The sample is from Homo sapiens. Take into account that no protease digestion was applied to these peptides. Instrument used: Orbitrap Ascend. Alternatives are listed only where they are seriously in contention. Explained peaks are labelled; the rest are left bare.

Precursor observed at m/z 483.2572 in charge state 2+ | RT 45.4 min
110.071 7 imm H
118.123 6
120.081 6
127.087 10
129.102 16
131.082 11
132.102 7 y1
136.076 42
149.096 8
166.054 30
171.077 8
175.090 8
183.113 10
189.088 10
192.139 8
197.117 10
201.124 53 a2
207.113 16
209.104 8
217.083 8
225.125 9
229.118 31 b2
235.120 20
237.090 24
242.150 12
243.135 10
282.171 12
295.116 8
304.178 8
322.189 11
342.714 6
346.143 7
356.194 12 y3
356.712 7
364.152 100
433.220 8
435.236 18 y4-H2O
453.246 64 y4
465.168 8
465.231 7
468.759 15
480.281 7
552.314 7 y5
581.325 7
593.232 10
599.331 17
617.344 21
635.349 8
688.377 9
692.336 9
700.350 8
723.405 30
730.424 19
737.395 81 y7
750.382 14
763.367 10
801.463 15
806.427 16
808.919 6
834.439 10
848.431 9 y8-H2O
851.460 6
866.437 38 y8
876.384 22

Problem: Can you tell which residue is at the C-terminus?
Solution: It is leucine or isoleucine (L/I).

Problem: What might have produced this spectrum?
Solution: VEGQVPHSL, probability 99%

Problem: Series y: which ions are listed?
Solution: y1, y3, y4, y5, y7 and y8.